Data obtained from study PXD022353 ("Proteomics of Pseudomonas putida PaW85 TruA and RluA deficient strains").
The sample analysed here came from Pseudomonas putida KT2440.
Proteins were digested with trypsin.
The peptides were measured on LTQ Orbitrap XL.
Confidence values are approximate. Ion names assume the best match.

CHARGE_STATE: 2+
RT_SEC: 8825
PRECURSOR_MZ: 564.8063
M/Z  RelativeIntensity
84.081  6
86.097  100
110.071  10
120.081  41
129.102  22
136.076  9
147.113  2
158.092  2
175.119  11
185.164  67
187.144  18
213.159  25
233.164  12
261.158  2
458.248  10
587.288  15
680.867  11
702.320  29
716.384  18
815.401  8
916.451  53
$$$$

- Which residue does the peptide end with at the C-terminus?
  Residue: arginine (R).

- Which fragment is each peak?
  y1 175.119; y3 458.248; y4 587.288; y5 702.320; y6 815.401; y7 916.451; b2 213.159; y1-NH3 158.092; a2 185.164; imm L/I 86.097

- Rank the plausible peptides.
  LVTIDEPWR - 0.99

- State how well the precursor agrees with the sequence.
  +0.5 ppm, based on a calculated m/z of 564.8060.

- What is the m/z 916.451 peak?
  Peak m/z 916.451 -> y7: the last 7 residues (TIDEPWR), charge 1+.

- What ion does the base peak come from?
  For m/z 86.097, the assignment is imm L/I: the immonium ion of leucine or isoleucine.

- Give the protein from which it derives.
  histidine kinase (PP_4695, Q88DX3), residues 677 to 685.